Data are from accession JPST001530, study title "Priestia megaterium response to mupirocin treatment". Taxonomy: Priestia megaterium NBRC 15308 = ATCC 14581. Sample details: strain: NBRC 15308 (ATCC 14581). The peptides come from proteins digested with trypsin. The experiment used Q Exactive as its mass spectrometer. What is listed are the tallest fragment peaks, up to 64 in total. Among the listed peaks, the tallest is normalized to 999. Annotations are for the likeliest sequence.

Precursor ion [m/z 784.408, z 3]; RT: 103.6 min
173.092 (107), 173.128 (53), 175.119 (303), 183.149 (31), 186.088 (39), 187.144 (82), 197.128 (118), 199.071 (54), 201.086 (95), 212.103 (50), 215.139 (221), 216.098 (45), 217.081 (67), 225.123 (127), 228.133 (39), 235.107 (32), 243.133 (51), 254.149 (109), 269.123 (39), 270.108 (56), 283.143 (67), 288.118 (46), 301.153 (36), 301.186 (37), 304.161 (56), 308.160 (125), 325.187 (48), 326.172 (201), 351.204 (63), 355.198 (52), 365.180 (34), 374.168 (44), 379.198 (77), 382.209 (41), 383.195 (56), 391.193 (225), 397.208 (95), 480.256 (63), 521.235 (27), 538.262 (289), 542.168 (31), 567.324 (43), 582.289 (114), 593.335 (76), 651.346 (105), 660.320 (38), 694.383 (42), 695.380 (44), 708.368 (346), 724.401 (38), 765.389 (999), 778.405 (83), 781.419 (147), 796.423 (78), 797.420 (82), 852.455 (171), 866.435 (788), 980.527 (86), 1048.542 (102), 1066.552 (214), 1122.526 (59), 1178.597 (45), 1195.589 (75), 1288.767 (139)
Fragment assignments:
mz,ion
173.092,int(TA)
175.119,y1
186.088,int(QG)
199.071,int(ES-H2O)
201.086,int(AE)
215.139,a2
216.098,int(TGG)
217.081,int(ES)
225.123,b2-H2O
228.133,int(GGL)
235.107,int(FS)
243.133,b2
270.108,int(SAE-H2O)
288.118,int(SAE)
301.153,int(TAQ)
304.161,y2
326.172,y5^2+
374.168,y3-NH3
383.195,y7^2+
391.193,y3
397.208,b4-H2O
521.235,y4-NH3
538.262,y4
582.289,b6-H2O
651.346,y5
708.368,y6
765.389,y7
778.405,parent-H2O^3+
796.423,b8-H2O
866.435,y8
1048.542,y10-H2O
1066.552,y10
1195.589,y11
Peptide: ELTAQGLTIASAESLTGGLFSER
Match probability: 99%
Molecular formula: C101H167N27O37
Matched intensity: 71%
Backbone bonds with an ion: 11 of 22
Source protein: Putative competence-damage inducible protein (cinA, A0A0B6ARR7)
Location: 266-288